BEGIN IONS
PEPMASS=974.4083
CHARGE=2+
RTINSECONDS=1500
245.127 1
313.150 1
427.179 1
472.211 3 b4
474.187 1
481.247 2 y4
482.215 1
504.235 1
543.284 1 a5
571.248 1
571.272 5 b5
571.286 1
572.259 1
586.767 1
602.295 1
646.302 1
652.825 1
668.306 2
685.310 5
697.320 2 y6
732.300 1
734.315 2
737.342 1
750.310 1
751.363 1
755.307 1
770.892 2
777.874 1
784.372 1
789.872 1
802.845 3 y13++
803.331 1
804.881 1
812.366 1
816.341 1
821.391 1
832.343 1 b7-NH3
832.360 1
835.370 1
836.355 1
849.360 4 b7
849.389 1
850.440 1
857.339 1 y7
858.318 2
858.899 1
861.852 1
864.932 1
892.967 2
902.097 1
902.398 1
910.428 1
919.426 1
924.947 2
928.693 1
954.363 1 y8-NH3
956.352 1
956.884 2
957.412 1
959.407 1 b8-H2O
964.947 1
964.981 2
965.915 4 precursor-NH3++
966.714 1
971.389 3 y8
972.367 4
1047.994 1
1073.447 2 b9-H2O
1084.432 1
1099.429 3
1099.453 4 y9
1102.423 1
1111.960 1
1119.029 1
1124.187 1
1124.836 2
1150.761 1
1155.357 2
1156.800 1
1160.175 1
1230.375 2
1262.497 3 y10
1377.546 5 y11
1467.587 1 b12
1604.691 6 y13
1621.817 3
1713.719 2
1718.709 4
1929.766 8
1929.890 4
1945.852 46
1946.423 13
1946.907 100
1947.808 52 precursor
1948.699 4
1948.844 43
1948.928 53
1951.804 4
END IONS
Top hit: VEDQVN[Deamidated]YQNC[Carbamidomethyl]TDNGYK (0.80)
Neutral mass: 1946.802 Da

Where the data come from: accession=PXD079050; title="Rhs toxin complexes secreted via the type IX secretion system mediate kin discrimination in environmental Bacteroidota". Sample source (organism): Chryseobacterium nematophagum. Peptides were generated by digestion with trypsin. Data acquired on timsTOF HT.